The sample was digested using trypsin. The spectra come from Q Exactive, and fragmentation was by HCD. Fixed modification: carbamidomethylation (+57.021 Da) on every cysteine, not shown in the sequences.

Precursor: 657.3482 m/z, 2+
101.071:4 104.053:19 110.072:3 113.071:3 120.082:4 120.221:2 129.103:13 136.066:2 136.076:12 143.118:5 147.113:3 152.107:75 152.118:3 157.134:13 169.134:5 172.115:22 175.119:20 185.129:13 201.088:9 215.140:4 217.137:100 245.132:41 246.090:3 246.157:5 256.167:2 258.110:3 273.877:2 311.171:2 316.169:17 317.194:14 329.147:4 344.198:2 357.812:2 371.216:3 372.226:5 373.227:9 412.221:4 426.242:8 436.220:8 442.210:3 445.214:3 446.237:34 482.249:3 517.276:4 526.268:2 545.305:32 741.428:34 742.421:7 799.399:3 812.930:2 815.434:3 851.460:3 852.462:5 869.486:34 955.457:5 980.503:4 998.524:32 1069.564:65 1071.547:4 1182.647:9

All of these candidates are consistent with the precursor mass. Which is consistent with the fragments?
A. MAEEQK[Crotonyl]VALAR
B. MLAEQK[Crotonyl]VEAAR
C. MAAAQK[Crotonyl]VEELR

B
Totals of matched b and y ions: 4 for A, 14 for B and 2 for C.

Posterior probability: 99%
Annotated peaks: a2 at 217.137, y9 at 1069.564, b2 at 245.132, y4 at 446.237, y6 at 741.428, y7 at 869.486, y5 at 545.305, y8 at 998.524, y1 at 175.119, Imm-M at 104.053, b3 at 316.169, y3 at 317.194, int. LA at 185.129, int. LA-CO at 157.134, int. AE at 201.088, y10 at 1182.647, y7-H2O 2+ at 426.242, y7-NH3 at 852.462, y2 at 246.157, int. AEQ at 329.147, Imm-Q at 101.071, b4 at 445.214, y6 2+ at 371.216, int. EQ at 258.110, b9-NH3 2+ at 526.268